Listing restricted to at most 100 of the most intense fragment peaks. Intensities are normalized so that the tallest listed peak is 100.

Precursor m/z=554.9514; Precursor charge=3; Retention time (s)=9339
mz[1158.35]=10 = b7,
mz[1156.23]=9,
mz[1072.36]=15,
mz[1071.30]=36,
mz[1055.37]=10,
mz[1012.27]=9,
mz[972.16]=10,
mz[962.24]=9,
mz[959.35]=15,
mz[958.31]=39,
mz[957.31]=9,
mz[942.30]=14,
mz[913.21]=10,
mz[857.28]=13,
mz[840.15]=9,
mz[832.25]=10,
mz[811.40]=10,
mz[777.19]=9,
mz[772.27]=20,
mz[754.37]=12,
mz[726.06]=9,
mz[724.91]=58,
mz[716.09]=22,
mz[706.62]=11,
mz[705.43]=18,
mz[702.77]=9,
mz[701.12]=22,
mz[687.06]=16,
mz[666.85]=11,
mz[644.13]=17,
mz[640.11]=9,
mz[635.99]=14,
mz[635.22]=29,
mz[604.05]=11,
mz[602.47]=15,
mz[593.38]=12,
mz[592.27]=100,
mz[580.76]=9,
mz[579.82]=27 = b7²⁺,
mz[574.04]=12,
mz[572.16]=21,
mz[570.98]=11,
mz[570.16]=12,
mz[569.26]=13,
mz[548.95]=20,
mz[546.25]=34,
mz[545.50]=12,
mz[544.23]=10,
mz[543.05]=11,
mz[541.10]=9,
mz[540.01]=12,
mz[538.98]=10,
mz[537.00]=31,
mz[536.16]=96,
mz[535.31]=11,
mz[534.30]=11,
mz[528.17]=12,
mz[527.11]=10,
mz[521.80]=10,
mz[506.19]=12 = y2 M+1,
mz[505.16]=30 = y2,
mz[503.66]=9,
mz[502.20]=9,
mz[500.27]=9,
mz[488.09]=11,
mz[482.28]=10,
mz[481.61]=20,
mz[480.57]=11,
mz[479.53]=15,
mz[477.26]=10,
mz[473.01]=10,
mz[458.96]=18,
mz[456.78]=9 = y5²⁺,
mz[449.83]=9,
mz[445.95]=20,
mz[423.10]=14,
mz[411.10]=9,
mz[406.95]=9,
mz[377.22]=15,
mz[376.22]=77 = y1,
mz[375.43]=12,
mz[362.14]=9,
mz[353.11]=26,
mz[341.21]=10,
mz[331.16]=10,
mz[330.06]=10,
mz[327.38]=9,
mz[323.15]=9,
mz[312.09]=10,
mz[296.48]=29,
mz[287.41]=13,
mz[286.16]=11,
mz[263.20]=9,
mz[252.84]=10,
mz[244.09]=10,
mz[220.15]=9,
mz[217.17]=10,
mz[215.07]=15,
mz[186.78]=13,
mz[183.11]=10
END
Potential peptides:
1) [+229.1629]-FLTC[+57.0215]DEYEK[+229.1629] [probable, 85%]
Monoisotopic mass: 1661.8377 Da; Precursor error: -3.2 ppm; Cleavages seen: 3 of 8; Neutral mass: 1661.832 Da

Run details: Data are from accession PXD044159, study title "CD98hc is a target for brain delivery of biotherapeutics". The biological material was derived from Homo sapiens. Proteins were cut into peptides with trypsin. Instrument used: Orbitrap Fusion. Fragmentation used: CID. MS2 resolution: low (0.5 m/z tolerance).